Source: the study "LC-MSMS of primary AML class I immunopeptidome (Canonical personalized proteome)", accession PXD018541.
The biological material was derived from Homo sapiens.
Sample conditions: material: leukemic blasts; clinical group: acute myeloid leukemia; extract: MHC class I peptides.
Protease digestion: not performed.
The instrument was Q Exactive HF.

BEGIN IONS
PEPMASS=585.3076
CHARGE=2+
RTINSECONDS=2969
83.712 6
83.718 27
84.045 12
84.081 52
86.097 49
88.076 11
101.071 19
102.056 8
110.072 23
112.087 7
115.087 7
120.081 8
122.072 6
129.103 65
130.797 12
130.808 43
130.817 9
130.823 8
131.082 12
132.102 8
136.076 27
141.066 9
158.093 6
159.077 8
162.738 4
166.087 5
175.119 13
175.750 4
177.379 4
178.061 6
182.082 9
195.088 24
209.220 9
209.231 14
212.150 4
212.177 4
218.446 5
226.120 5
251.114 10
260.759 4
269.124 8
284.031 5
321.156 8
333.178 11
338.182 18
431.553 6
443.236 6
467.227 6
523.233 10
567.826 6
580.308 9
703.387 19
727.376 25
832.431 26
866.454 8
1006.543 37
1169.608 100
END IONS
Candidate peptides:
1) GTQRFLERY | very strong, 99%
Formula: C52H80N16O15
Calculated mass: 1168.5989 Da
Precursor error: +1.5 ppm
Organism: Homo sapiens
Measured neutral mass: 1168.601 Da
Peak labels: immonium E-H2O (84.045), immonium L/I (86.097), immonium Q (101.071), immonium E (102.056), immonium R-NH3 (112.087), immonium F (120.081), a2 (131.082), immonium Y (136.076), b2-H2O (141.066), b2 (159.077), y1 (182.082), b3-H2O (269.124), y2-NH3 (321.156), y2 (338.182), b4 (443.236), y3 (467.227), y4 (580.308), b6 (703.387), y5 (727.376), b7 (832.431), y6-NH3 (866.454), precursor (1169.608)